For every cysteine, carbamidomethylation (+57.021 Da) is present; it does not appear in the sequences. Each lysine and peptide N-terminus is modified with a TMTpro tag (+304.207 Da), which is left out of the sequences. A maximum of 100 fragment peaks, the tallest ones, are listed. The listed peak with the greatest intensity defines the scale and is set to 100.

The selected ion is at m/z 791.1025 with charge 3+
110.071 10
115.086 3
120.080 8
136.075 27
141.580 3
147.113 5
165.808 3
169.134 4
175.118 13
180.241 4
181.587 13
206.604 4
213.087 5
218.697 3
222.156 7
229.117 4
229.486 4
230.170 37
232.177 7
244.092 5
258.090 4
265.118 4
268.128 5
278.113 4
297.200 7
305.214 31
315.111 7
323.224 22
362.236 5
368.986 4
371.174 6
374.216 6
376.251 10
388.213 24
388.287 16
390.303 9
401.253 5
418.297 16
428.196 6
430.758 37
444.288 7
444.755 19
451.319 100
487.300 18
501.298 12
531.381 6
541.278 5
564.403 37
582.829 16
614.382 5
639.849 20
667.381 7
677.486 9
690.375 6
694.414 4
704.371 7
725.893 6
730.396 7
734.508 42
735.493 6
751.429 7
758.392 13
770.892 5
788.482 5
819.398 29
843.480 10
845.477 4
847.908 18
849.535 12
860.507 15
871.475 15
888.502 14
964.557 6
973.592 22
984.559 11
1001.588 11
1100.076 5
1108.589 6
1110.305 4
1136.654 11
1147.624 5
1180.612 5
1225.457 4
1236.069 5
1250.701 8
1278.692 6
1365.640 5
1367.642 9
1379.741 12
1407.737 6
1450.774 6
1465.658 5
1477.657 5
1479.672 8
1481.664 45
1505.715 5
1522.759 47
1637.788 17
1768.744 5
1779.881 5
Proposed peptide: RGPCIIYNEDN[+0.9840]GIIK (0.99)
Modified residues: deamidation on N11 | Error: -0.2 ppm | Matched intensity: 55% | From protein: Large ribosomal subunit protein uL4 (Rpl4, Q9D8E6) | Protein positions: 205-219 | Organism: Mus musculus
Peaks accounted for: 136.075 -> imm(Y), 244.092 -> internal NE, 258.090 -> internal PC, 278.113 -> internal YN, 305.214 -> whole tag, 315.111 -> internal GPC, 371.174 -> internal PCI, 388.213 -> b4(2+), 428.196 -> internal GPCI, 444.755 -> b5(2+), 451.319 -> y1, 501.298 -> b6(2+), 564.403 -> y2, 582.829 -> b7(2+), 639.849 -> b8(2+), 677.486 -> y3, 704.371 -> b9(2+), 734.508 -> y4, 758.392 -> b4-NH3, 819.398 -> b11(2+), 847.908 -> b12(2+), 849.535 -> y5, 860.507 -> a5, 871.475 -> b5-NH3, 888.502 -> b5, 964.557 -> y6, 973.592 -> a6, 984.559 -> b6-NH3, 1001.588 -> b6, 1147.624 -> b7-NH3, 1250.701 -> a8, 1278.692 -> b8, 1379.741 -> a9, 1407.737 -> b9, 1522.759 -> b10, 1637.788 -> b11

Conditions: Source species: Mus musculus. Experimental condition: material: chondrocytes; extract: total protein (unenriched); fraction: 04. Enzyme used for proteolysis: trypsin. Analysis was carried out on Orbitrap Fusion Lumos.